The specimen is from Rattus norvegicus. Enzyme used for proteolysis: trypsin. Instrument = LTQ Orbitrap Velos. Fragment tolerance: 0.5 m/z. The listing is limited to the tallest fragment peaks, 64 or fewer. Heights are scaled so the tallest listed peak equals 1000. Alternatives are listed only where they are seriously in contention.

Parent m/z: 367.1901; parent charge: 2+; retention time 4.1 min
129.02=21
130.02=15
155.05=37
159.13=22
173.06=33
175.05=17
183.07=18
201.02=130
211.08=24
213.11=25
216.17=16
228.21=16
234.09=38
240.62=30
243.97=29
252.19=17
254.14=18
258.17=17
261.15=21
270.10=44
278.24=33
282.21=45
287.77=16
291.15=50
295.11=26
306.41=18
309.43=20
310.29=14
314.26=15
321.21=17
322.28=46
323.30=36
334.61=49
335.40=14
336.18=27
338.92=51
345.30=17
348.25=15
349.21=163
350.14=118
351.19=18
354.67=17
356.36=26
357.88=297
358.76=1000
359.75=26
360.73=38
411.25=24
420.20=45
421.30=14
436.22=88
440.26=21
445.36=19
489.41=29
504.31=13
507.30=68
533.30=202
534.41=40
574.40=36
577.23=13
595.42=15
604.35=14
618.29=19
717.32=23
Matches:
* EAIEGSK	high
Mass error: +0.4 ppm | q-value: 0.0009 | Observed mass: 732.366 Da | Order not fixed by the main ion series: E1-A2, S6-K7
Labelled peaks:
234.09 → y2 +SK
291.15 → y3 +G
420.20 → y4 +E
533.30 → y5 +I
201.02 → b2 +EA
173.06 → a2
357.88 → prec-H2O++
421.30 → y4 M+1
534.41 → y5 M+1